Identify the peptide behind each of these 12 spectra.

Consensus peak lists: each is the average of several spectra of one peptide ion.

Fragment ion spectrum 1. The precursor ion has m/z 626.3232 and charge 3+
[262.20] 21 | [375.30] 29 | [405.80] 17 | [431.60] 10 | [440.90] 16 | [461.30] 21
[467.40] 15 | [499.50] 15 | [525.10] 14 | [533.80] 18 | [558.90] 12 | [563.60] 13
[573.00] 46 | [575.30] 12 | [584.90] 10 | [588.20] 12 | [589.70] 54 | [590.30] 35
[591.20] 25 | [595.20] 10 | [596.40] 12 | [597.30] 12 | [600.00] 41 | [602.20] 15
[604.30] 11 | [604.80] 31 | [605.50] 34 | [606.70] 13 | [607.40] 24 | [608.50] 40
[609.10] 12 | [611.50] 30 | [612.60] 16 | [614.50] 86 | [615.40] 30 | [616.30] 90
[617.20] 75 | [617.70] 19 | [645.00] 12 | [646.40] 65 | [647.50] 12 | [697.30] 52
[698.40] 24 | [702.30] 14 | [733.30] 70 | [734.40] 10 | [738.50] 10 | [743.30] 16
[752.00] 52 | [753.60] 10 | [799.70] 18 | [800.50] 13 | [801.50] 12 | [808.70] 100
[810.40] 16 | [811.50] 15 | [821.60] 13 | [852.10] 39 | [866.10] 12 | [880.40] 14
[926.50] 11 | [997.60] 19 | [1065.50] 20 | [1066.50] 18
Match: ANVHYILDAFSGDVLSR, 99%
Intensity explained: 43%
Assignments: 262.20 (y2), 375.30 (y3), 440.90 (y8^2), 499.50 (b9^2), 533.80 (y10^2), 573.00 (b10^2), 590.30 (y11^2), 607.40 (b11-H2O^2), 616.30 (b11^2), 645.00 (b12^2), 646.40 (y6), 647.50 (y6 isotope), 702.30 (b13^2), 733.30 (y7), 734.40 (y7 isotope), 752.00 (b14^2), 808.70 (b15^2), 852.10 (b16^2), 880.40 (y8), 926.50 (b8), 997.60 (b9)

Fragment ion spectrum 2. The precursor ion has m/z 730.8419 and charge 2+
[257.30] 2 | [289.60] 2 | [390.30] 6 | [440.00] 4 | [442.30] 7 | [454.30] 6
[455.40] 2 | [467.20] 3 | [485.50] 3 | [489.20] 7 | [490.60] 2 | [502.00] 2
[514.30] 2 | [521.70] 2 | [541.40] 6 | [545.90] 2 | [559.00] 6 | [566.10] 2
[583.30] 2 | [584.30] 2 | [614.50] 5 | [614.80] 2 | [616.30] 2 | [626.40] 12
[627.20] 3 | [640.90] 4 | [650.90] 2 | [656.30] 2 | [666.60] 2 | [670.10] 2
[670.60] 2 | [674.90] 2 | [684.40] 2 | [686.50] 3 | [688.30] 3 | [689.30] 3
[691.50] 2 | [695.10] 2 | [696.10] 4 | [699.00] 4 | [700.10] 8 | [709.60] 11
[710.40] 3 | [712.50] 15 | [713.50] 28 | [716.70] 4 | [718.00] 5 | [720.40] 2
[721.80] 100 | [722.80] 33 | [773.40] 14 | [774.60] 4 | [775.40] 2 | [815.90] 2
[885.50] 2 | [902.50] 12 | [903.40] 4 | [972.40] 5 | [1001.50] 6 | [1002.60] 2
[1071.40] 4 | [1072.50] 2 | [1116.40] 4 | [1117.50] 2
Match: ESQDVEFHVTNR, 99%
Intensity explained: 46%
Assignments: 390.30 (y3), 489.20 (y4), 626.40 (y5), 688.30 (b6), 721.80 (parent-H2O^2), 773.40 (y6), 774.60 (y6 isotope), 902.50 (y7), 903.40 (y7 isotope), 972.40 (b8), 1001.50 (y8), 1002.60 (y8 isotope), 1071.40 (b9), 1072.50 (b9 isotope), 1116.40 (y9), 1117.50 (y9 isotope)

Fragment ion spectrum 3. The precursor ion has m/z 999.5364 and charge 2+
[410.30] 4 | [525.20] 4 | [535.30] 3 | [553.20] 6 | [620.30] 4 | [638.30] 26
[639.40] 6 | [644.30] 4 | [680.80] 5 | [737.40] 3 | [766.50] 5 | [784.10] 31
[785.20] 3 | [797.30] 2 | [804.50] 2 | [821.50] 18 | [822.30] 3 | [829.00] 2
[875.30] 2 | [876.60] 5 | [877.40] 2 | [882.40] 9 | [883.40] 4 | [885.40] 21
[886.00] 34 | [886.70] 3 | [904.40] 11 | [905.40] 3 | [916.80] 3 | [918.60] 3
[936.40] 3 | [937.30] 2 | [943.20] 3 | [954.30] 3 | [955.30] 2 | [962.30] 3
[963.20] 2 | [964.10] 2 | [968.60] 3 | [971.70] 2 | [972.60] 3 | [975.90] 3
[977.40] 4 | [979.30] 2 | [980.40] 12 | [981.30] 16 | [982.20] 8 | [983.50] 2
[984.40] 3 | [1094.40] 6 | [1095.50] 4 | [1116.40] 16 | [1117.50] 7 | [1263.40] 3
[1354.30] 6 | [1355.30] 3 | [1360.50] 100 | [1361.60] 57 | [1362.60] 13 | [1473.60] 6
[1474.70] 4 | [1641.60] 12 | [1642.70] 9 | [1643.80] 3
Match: IDKPALPFPDTSQLAAASR, 99%
Intensity explained: 61%
Assignments: 525.20 (b5), 620.30 (b6-H2O), 638.30 (b6), 639.40 (b6 isotope), 680.80 (y13^2), 737.40 (y14^2), 821.50 (y16^2), 882.40 (b8), 883.40 (b8 isotope), 885.40 (y17^2), 904.40 (y9), 905.40 (y9 isotope), 962.30 (b9-NH3), 979.30 (b9), 1094.40 (b10), 1095.50 (b10 isotope), 1116.40 (y11), 1117.50 (y11 isotope), 1263.40 (y12), 1360.50 (y13), 1361.60 (y13 isotope), 1473.60 (y14), 1474.70 (y14 isotope), 1641.60 (y16), 1642.70 (y16 isotope)

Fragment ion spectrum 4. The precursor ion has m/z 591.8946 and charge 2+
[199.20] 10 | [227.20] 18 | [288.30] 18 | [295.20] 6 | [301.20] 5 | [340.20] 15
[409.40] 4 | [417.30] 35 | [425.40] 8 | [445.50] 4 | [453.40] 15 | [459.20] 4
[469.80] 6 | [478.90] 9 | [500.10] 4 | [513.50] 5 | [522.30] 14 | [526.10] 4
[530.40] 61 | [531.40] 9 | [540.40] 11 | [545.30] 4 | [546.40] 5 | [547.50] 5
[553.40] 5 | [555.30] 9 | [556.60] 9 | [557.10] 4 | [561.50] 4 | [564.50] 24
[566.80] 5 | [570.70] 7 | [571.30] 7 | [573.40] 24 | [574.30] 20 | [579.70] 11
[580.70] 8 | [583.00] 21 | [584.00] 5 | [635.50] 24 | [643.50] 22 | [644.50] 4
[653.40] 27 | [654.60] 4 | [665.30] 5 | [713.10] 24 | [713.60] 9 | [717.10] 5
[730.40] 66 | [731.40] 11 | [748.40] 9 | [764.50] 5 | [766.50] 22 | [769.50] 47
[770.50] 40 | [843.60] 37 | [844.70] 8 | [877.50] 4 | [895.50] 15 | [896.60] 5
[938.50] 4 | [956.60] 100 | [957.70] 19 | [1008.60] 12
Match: IIILSLIELR, 99%
Intensity explained: 66%
Assignments: 199.20 (a2), 227.20 (b2), 288.30 (y2), 340.20 (b3), 417.30 (y3), 425.40 (a4), 453.40 (b4), 478.90 (y8^2), 522.30 (b5-H2O), 530.40 (y4), 531.40 (y4 isotope), 540.40 (b5), 583.00 (parent-H2O^2), 635.50 (b6-H2O), 643.50 (y5), 644.50 (y5 isotope), 653.40 (b6), 654.60 (b6 isotope), 730.40 (y6), 731.40 (y6 isotope), 748.40 (b7-H2O), 766.50 (b7), 843.60 (y7), 844.70 (y7 isotope), 877.50 (b8-H2O), 895.50 (b8), 896.60 (b8 isotope), 938.50 (y8-H2O), 956.60 (y8), 957.70 (y8 isotope), 1008.60 (b9)

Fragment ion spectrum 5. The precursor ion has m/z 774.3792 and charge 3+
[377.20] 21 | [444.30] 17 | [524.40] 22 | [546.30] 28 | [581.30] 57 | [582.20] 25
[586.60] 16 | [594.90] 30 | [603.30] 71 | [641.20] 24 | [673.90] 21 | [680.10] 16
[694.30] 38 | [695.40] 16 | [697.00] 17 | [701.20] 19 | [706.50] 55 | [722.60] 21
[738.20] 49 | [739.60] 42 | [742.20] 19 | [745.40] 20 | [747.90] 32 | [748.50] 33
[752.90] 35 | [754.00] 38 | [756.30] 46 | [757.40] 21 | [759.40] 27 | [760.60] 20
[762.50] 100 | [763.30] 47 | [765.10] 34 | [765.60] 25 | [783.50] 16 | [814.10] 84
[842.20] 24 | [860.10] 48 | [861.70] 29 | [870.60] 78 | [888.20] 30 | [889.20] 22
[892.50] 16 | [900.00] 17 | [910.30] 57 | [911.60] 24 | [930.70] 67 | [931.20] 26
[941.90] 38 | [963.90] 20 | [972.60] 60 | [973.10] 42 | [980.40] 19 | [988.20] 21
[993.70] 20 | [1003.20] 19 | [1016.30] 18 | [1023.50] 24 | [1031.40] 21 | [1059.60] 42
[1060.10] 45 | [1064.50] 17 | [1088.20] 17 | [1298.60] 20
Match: AGLSDPNQPIASFLFC(+57.02)GPSGTGK, 90%
Intensity explained: 21%
Assignments: 444.30 (b5), 546.30 (y6), 603.30 (y7), 706.50 (b14^2), 783.50 (b8), 860.10 (b16^2), 910.30 (y9), 980.40 (b19^2), 1023.50 (y10), 1059.60 (b21^2), 1064.50 (b11), 1088.20 (b22^2 or y21-H2O^2), 1298.60 (b13)

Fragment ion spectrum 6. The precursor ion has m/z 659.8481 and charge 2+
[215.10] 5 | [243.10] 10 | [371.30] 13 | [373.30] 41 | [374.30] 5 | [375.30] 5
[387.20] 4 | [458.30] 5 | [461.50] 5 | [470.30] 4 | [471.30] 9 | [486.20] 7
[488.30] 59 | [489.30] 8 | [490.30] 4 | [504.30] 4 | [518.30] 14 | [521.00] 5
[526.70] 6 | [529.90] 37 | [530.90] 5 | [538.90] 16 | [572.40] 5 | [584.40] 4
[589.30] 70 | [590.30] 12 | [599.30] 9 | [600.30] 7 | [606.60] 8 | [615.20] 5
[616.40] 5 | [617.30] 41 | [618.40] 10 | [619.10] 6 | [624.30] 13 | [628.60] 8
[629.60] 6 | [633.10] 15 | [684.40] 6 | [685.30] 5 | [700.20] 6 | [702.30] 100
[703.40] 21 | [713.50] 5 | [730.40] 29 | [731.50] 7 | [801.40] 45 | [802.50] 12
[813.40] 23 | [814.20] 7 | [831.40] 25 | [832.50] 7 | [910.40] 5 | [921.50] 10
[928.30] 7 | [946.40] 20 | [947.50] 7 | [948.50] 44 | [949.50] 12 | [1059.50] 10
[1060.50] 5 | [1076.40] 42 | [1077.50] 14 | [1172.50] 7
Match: IEQFVLTDPEK, 99%
Intensity explained: 81%
Assignments: 215.10 (a2), 243.10 (b2), 371.30 (b3), 373.30 (y3), 374.30 (y3 isotope), 470.30 (y4-H2O), 488.30 (y4), 489.30 (y4 isotope), 518.30 (b4), 529.90 (y9-H2O^2), 538.90 (y9^2), 589.30 (y5), 590.30 (y5 isotope), 599.30 (b5-H2O), 617.30 (b5), 618.40 (b5 isotope), 684.40 (y6-H2O), 702.30 (y6), 703.40 (y6 isotope), 713.50 (b6-NH3), 730.40 (b6), 731.50 (b6 isotope), 801.40 (y7), 802.50 (y7 isotope), 813.40 (b7-H2O), 831.40 (b7), 832.50 (b7 isotope), 946.40 (b8), 947.50 (b8 isotope), 948.50 (y8), 949.50 (y8 isotope), 1059.50 (y9-NH3), 1060.50 (y9-NH3 isotope), 1076.40 (y9), 1077.50 (y9 isotope), 1172.50 (b10)

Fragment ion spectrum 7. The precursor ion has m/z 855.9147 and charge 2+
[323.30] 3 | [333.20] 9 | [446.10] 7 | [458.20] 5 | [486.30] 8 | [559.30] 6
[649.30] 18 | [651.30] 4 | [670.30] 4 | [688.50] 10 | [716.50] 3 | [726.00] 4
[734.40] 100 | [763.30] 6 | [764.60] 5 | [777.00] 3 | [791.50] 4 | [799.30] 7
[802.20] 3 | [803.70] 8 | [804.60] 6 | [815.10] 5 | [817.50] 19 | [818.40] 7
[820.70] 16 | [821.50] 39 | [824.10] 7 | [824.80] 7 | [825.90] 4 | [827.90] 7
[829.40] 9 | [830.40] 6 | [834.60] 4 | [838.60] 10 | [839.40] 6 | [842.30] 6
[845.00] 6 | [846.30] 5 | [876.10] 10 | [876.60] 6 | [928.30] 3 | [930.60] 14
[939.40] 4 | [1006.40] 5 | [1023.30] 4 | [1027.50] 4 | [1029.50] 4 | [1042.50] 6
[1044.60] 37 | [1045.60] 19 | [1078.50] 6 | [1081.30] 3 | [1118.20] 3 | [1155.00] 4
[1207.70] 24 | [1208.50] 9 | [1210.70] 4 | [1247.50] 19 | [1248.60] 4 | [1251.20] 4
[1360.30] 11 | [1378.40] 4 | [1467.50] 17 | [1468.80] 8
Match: ENPYYNIEEILDAK, 99%
Intensity explained: 52%
Assignments: 323.30 (b3-H2O), 333.20 (y3), 486.30 (b4-H2O), 559.30 (y5), 649.30 (b5-H2O), 688.50 (y6), 734.40 (y12^2), 763.30 (b6-H2O), 791.50 (y13^2), 817.50 (y7), 818.40 (y7 isotope), 930.60 (y8), 1006.40 (b8-NH3), 1027.50 (y9-NH3), 1044.60 (y9), 1045.60 (y9 isotope), 1207.70 (y10), 1208.50 (y10 isotope), 1247.50 (b10-H2O)

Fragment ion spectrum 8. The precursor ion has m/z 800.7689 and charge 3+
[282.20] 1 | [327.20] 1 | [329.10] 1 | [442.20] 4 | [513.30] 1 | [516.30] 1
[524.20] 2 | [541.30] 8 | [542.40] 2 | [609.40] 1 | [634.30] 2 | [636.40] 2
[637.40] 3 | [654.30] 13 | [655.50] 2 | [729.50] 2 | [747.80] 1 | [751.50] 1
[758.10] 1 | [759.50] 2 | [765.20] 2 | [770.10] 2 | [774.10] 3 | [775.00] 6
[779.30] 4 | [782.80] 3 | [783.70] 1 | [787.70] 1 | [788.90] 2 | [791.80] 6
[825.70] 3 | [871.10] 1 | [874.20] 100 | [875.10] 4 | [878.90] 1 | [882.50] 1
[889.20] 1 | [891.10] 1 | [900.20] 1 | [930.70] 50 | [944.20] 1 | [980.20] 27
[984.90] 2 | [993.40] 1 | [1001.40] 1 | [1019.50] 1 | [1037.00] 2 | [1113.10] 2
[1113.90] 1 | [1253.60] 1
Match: DVNLVIPGPELPLVEGIEGHFR, 90%
Intensity explained: 73%
Assignments: 524.20 (b5-NH3), 541.30 (b5), 542.40 (b5 isotope), 637.40 (b6-NH3), 654.30 (b6), 825.70 (y15^2), 874.20 (y16^2), 930.70 (y17^2), 980.20 (y18^2)

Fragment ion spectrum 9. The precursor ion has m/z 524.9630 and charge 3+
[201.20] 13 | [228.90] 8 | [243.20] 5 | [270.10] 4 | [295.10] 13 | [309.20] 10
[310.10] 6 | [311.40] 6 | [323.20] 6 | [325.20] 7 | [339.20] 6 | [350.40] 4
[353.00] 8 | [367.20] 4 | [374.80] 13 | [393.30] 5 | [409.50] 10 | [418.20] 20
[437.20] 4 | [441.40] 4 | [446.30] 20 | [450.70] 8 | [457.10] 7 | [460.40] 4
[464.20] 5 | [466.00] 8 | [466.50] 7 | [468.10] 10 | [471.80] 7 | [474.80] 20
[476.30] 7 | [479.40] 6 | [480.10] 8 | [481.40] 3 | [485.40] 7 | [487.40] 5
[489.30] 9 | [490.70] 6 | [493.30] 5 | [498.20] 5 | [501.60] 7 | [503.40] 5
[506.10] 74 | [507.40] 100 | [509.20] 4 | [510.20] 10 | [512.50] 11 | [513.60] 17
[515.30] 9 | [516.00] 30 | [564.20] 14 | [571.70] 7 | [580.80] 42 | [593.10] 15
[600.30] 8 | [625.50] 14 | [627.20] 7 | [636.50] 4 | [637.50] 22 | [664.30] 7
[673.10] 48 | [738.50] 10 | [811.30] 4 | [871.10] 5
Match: DIAIVLINQFAAER, 99%
Intensity explained: 32%
Assignments: 201.20 (a2), 418.20 (y7^2), 446.30 (y4), 474.80 (y8^2), 512.50 (b5), 564.20 (b10^2), 580.80 (y10^2), 593.10 (y5), 625.50 (b6), 637.50 (y11^2), 673.10 (y12^2), 738.50 (b7)

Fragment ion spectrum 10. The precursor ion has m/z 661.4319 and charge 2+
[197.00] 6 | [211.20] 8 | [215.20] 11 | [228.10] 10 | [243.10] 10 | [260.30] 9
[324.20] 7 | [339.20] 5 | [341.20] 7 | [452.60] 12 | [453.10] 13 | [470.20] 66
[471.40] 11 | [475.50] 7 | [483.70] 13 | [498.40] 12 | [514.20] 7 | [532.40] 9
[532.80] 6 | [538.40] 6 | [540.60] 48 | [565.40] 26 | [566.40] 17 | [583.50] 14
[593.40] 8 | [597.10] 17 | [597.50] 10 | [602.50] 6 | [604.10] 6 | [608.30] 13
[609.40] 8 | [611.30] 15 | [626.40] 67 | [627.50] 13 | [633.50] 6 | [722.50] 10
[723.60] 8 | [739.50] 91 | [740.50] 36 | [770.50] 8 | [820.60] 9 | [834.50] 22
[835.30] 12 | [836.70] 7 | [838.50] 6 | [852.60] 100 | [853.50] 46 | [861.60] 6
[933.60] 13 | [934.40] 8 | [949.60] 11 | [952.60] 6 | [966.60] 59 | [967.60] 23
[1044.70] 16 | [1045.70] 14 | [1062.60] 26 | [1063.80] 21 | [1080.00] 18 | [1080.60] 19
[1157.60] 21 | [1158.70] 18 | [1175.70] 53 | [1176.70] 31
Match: EILNLLRPLIK, 99%
Intensity explained: 67%
Assignments: 215.20 (a2), 243.10 (b2), 260.30 (y2), 339.20 (b3-NH3), 470.20 (b4), 471.40 (b4 isotope), 483.70 (y8^2), 540.60 (y9^2), 565.40 (b5-H2O), 597.10 (y10^2), 626.40 (y5), 627.50 (y5 isotope), 722.50 (y6-NH3), 739.50 (y6), 740.50 (y6 isotope), 834.50 (b7-H2O), 852.60 (y7), 853.50 (y7 isotope), 949.60 (b8), 966.60 (y8), 967.60 (y8 isotope), 1044.70 (b9-H2O), 1062.60 (b9), 1175.70 (b10), 1176.70 (b10 isotope)

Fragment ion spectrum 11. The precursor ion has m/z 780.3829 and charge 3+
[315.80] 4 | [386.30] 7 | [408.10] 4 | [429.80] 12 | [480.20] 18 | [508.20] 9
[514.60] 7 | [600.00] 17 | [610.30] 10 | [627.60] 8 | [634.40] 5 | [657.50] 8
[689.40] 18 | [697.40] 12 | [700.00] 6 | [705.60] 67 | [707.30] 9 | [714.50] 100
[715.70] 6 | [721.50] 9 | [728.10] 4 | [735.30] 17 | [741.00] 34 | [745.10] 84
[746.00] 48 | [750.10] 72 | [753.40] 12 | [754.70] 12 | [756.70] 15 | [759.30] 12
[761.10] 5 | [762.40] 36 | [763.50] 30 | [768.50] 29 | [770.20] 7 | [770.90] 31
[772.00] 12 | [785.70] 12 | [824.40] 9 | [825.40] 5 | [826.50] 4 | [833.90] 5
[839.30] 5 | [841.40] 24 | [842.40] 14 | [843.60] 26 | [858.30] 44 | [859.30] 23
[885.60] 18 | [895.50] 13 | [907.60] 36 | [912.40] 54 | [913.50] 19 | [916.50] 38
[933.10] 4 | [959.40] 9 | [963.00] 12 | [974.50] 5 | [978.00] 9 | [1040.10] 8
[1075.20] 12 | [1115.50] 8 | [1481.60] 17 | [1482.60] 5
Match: FFNVFDAAPNQETPFVEPAAK, 90%
Intensity explained: 50%
Assignments: 386.30 (y4), 429.80 (y8^2), 480.20 (y9^2 or a4), 508.20 (b4), 600.00 (y11-H2O^2), 714.50 (y13^2), 741.00 (y14-H2O^2 or b13^2), 750.10 (y14^2), 753.40 (b6-NH3), 770.20 (b6), 785.70 (y15^2), 824.40 (b7-NH3), 825.40 (b7-NH3 isotope), 833.90 (y16-H2O^2), 841.40 (b7), 842.40 (b7 isotope), 858.30 (y8), 859.30 (y8 isotope), 895.50 (b8-NH3), 907.60 (y17-H2O^2), 912.40 (b8), 913.50 (b8 isotope), 916.50 (y17^2), 959.40 (y9), 1481.60 (b13), 1482.60 (b13 isotope)

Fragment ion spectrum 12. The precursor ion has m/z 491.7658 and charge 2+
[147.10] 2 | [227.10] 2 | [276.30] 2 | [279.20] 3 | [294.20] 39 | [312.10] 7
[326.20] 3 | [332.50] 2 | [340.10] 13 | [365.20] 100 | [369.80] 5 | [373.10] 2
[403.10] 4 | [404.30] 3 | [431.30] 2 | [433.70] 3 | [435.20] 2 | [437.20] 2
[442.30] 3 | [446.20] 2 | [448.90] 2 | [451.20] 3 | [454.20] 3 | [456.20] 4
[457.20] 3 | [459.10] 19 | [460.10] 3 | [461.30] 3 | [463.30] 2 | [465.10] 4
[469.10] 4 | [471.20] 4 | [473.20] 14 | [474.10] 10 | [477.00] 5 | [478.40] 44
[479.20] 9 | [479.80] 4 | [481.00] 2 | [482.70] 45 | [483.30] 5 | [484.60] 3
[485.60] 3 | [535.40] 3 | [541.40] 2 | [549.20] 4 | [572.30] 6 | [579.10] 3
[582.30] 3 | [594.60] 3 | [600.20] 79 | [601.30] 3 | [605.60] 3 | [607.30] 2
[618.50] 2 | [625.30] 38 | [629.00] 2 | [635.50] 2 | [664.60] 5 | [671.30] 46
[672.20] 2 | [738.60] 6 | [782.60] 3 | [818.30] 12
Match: EDIFLAFK, 99%
Intensity explained: 70%
Assignments: 147.10 (y1), 227.10 (b2-H2O), 294.20 (y2), 340.10 (b3-H2O), 365.20 (y3), 461.30 (y4-NH3), 478.40 (y4), 479.20 (y4 isotope), 482.70 (parent-H2O^2), 600.20 (b5-H2O), 601.30 (b5-H2O isotope), 625.30 (y5), 671.30 (b6-H2O), 672.20 (b6-H2O isotope), 738.60 (y6), 818.30 (b7-H2O)

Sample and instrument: In terms of species, the sample is from Schizosaccharomyces pombe. Ions fragmented via CID. Expect fragment mass errors of up to 0.5 m/z.